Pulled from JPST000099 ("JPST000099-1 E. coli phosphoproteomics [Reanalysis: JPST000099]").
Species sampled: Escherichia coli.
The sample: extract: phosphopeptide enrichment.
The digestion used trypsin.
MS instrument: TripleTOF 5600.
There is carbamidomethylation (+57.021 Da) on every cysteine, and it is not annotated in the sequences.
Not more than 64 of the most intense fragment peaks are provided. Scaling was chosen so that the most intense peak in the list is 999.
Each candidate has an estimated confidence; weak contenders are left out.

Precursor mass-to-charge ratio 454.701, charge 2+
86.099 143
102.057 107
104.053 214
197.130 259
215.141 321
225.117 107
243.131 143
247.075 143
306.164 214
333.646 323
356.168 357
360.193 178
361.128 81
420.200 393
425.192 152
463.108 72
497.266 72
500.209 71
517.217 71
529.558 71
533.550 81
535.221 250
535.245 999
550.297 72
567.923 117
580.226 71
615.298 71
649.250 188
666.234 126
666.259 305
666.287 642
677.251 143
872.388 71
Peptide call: ELMDNMR, probability 0.98
PTMs: none; Molecular formula: C35H61N11O13S2; Theoretical neutral mass: 907.3892 Da; Intensity explained: 40%; Cleavages seen: 4 of 6; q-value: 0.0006; From protein: Trigger factor (tig, P0A851); Residues: 393-399; Observed mass: 907.387 Da; Stretches of unproven order: E1-L2, M6-R7
Marked peaks: 102.057 a1, 104.053 imm. M, 215.141 a2, 225.117 b2-H2O, 243.131 b2, 306.164 y2, 356.168 b3-H2O, 420.200 y3, 517.217 y4-H2O, 535.221 y4, 649.250 y5-NH3, 666.259 y5